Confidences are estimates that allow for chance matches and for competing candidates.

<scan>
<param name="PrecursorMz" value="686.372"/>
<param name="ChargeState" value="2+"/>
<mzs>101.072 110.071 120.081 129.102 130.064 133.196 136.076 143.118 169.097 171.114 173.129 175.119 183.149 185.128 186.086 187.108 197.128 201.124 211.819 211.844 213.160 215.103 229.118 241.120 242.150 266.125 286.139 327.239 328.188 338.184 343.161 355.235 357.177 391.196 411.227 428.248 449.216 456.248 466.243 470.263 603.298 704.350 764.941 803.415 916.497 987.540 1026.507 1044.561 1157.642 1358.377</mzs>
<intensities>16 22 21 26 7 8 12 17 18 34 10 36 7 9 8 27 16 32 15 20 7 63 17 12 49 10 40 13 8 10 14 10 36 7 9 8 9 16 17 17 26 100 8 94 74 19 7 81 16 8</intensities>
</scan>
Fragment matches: 704.35 -> y5, 803.42 -> y6, 1044.56 -> y9, 916.50 -> y7, 215.10 -> b2, 242.15 -> LGA internal, 286.14 -> DLG internal, 175.12 -> y1, 357.18 -> DLGA internal, 171.11 -> LG internal, 201.12 -> VT internal, 187.11 -> a2, 603.30 -> y4, 110.07 -> immonium H, 987.54 -> y8, 229.12 -> DL internal, 143.12 -> LG-28 internal, 466.24 -> y3, 1157.64 -> y10, 456.25 -> b5, 101.07 -> immonium Q, 136.08 -> immonium Y, 266.13 -> HQ internal, 338.18 -> y2, 173.13 -> VT-28 internal, 355.24 -> LGAL internal, 449.22 -> y3-17, 185.13 -> AL internal, 428.25 -> a5, 328.19 -> b3, 213.16 -> LV internal
Sequences that fit:
* VDLGALVTHQYR	0.99
Modifications: none; Molecular formula: C61H98N18O18; Matched intensity: 79%; Cleavages seen: 10 of 11; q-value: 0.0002; Protein: Alcohol dehydrogenase (adh, Q0KDL6); Observed mass: 1370.729 Da

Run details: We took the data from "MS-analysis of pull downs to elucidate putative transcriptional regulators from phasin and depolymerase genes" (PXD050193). This one is from Cupriavidus necator H16. The sample: strain: Re2058/pCB113 (derived from H16); material: promoter pull-down eluate from crude protein extract; medium: mineral salts medium with canola oil and urea; treatment: promoter DNA pull-down. Proteolysis was carried out with trypsin. Data were collected on Q Exactive HF. Note that fragments of known charge are reported as if singly charged.